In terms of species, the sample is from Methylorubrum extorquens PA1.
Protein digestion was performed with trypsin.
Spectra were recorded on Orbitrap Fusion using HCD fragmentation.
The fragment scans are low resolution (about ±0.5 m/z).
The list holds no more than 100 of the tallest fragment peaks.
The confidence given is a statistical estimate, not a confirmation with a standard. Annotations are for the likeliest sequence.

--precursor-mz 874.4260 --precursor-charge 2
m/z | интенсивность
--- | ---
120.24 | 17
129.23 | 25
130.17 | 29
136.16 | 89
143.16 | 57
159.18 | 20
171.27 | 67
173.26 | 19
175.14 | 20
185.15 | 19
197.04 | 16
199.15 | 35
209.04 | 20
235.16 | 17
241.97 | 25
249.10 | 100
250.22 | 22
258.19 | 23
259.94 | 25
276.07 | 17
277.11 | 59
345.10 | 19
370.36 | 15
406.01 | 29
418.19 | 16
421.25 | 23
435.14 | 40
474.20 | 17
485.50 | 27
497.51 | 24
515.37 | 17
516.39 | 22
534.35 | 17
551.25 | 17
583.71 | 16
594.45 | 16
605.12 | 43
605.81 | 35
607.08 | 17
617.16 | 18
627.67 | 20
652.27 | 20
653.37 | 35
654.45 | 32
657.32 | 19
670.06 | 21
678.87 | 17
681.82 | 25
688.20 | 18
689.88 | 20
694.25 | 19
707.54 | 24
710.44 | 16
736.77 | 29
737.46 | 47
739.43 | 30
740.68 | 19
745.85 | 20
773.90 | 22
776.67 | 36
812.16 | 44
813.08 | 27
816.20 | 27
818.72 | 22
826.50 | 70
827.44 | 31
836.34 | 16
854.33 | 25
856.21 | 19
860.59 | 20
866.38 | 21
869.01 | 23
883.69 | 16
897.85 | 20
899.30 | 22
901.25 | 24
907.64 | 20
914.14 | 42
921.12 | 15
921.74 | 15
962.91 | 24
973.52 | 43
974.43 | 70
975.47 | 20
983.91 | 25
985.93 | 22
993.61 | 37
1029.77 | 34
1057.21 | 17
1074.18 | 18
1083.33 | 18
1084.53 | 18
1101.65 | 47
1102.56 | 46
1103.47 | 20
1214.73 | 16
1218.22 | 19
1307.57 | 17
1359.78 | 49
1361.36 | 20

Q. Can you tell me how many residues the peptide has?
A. Its length is 15 residues.

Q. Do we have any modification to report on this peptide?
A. Yes, list carbamidomethylation on C12.

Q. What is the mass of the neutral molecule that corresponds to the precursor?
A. The calculation (m/z − 1.00728) × 2 returns 1746.837 Da.

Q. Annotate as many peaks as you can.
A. 175.14 y1, 435.14 y3, 652.27 y5, 739.43 y6, 826.50 y7, 973.52 y8, 1101.65 y9, 1214.73 y10, 277.11 b2, 534.35 b5, 516.39 b5-H2O, 249.10 a2, 120.24 imm F, 827.44 y7+i

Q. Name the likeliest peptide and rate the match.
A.
1. YLIGSLQFSSGC[+57.0215]PYR (near certain, 99%)

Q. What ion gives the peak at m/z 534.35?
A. m/z 534.35: b5, the first 5 residues (YLIGS), charge 1+.

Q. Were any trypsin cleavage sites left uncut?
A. No missed cleavages.

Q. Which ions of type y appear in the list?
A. y1, y3, y5, y6, y7, y8, y9 and y10.

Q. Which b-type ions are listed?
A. b2 and b5.